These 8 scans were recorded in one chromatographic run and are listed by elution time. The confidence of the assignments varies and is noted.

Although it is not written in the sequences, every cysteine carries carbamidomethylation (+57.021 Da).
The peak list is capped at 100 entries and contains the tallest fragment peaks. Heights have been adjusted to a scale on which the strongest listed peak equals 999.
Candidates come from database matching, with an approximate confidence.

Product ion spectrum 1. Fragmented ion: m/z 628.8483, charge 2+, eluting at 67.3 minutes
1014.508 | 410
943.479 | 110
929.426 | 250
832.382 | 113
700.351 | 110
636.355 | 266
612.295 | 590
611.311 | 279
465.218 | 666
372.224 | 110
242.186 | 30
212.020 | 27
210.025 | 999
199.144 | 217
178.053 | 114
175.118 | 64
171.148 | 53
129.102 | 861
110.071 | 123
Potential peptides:
#1 LKAAATPQWNR at M+1, probable
Peak identities: y1 = 175.118; b2 = 242.186; y5 = 700.351; y8 = 943.479; y9 = 1014.508

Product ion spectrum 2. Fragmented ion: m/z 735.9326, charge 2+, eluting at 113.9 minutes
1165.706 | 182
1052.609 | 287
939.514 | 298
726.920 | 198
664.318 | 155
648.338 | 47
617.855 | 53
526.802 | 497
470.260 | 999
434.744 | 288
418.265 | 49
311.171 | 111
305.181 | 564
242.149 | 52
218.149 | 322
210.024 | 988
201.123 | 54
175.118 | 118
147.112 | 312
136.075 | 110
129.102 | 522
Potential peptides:
#1 RLHGAYGLALISAK at M+1, probable
Peak identities: y1-H2O = 129.102; imm Y = 136.075; y1 = 147.112; y2-NH3 = 201.123; y2 = 218.149; int(GLA) = 242.149; y3 = 305.181; y4 = 418.265; b8++ = 434.744; b9++ = 470.260; b10++ = 526.802; b12-H2O++ = 617.855; precursor-NH3++ = 726.920; b9 = 939.514

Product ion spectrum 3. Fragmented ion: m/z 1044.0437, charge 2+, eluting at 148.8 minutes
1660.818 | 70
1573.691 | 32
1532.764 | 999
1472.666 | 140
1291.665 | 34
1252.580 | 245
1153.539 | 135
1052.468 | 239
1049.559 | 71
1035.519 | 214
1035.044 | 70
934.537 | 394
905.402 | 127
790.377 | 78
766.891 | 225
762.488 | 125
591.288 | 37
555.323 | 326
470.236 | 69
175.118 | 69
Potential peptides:
#1 LKGQGAPGSGGGAN[Deamidated]GDLFLTIR, probable
Peak identities: y1 = 175.118; b6 = 555.323; y6 = 762.488; y16++ = 766.891; y8 = 934.537; precursor-H2O++ = 1035.044; precursor-NH3++ = 1035.519; y9 = 1049.559; b14 = 1153.539; y13 = 1291.665; y16 = 1532.764; y18 = 1660.818

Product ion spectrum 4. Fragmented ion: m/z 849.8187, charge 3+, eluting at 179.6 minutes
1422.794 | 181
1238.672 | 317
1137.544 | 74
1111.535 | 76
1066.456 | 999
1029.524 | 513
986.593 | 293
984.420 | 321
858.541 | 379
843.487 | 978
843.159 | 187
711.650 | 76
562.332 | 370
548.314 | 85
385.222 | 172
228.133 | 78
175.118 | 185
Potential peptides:
#1 RLDKNDAAVLLVDHQTGLLSLVR at M+1, probable
Peak identities: y1 = 175.118; b3 = 385.222; y10++ = 562.332; precursor-H2O+++ = 843.487; y8 = 858.541; y9 = 986.593; y11 = 1238.672

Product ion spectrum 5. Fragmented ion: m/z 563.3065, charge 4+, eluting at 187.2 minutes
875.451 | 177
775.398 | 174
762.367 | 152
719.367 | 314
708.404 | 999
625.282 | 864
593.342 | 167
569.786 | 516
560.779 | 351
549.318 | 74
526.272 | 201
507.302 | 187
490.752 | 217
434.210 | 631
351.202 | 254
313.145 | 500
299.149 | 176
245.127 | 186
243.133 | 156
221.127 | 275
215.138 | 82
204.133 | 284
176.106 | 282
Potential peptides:
#1 ERMAHIELASPVAHIWFLK at M+2, probable
Peak identities: y3++ = 204.133; int(IE-CO) = 215.138; int(IE) = 243.133; b5++ = 313.145; b7++ = 434.210; b8++ = 490.752; y8++ = 507.302; b9++ = 526.272; b10-H2O++ = 560.779; b10++ = 569.786; y4 = 593.342; b5 = 625.282

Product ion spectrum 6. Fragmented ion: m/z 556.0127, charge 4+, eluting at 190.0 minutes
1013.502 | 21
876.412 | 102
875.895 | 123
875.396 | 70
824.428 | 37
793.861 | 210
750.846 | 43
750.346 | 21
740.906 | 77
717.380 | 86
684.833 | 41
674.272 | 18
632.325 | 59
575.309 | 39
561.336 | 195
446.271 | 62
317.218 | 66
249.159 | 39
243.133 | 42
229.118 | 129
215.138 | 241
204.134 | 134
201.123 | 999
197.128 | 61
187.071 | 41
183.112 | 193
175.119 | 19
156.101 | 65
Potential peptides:
#1 DIELYSMCEHHMLPFIGK at M+1, probable
Peak identities: a2 = 201.123; y2 = 204.134; int(IE-CO) = 215.138; b2 = 229.118; int(IE) = 243.133; y3 = 317.218; y4-H2O = 446.271; y5 = 561.336; y11++ = 684.833; y12++ = 750.346; y12++ iso1 = 750.846; y13++ = 793.861; y14++ = 875.396; y14++ iso1 = 875.895

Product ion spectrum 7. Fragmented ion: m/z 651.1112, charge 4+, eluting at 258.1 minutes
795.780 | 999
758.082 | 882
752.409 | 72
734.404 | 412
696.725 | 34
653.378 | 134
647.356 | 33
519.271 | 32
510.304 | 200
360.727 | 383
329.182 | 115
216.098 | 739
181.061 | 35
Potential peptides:
#1 SQLANEVIVLRDGADALDYLLRR at M+1, probable
Peak identities: b2 = 216.098; b3 = 329.182; y5++ = 360.727; y8++ = 510.304; y17+++ = 653.378; y19+++ = 734.404; y20+++ = 758.082; y21+++ = 795.780

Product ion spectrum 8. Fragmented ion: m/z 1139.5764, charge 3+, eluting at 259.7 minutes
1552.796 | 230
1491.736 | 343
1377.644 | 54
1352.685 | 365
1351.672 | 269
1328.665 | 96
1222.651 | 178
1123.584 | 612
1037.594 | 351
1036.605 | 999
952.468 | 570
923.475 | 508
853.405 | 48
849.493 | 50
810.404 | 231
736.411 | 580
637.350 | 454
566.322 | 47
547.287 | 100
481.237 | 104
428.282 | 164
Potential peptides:
#1 YGVQVYLEPGEAAITN[Deamidated]SASLEVTVLDTLYNGK at M+1, likely
#2 YGVQVYLEPGEAAITNSASLEVTVLDTLYNGK at M+2, unlikely
Peak identities (top candidate): y4 = 481.237; b5 = 547.287; y7 = 810.404; y8 = 923.475; b8 = 952.468; y10 = 1123.584; y11 = 1222.651; y12 = 1351.672; y12 iso1 = 1352.685; b13 = 1377.644

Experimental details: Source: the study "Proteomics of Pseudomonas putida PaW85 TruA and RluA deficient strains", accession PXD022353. Sample origin: Pseudomonas putida KT2440. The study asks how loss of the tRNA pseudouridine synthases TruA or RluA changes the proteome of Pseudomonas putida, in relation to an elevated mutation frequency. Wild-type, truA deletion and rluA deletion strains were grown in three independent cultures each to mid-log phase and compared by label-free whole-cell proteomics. Sample conditions: strain: PaW85 (KT2440 isogenic); material: whole cells; genotype: rluA deletion; medium: M9 glucose + casamino acids; time: mid-log phase. Protein digestion was performed with trypsin. Instrument | LTQ Orbitrap XL.